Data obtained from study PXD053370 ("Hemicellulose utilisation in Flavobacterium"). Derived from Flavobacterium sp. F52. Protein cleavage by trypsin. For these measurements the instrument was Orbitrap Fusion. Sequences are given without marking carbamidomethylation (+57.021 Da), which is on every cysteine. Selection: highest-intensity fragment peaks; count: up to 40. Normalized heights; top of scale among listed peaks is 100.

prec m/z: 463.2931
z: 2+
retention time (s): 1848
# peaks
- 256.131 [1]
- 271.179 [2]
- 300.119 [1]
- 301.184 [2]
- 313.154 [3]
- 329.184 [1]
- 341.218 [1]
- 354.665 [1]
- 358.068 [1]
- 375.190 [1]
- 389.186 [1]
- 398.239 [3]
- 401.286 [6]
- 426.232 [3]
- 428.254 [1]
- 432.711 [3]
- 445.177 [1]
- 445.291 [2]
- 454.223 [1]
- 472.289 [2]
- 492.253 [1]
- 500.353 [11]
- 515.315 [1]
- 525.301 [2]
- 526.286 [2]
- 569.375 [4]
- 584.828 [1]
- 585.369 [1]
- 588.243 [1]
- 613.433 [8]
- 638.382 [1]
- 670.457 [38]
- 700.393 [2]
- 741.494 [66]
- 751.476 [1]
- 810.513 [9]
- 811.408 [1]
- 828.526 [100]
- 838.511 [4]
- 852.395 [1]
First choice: PSAGLVILR (confidence 90%)
Elemental formula: C42H76N12O11
Calculated mass: 924.5757 Da
Matched intensity: 86%
Cleavages seen: 8 of 8
Neutral mass: 924.572 Da
Peak identities:
* 256.131 = b3
* 271.179 = y2-NH3
* 313.154 = b4
* 341.218 = int. AGLV
* 398.239 = a5
* 401.286 = y3
* 426.232 = b5
* 500.353 = y4
* 525.301 = b6
* 613.433 = y5
* 638.382 = b7
* 670.457 = y6
* 741.494 = y7
* 751.476 = b8
* 810.513 = y8-H2O
* 828.526 = y8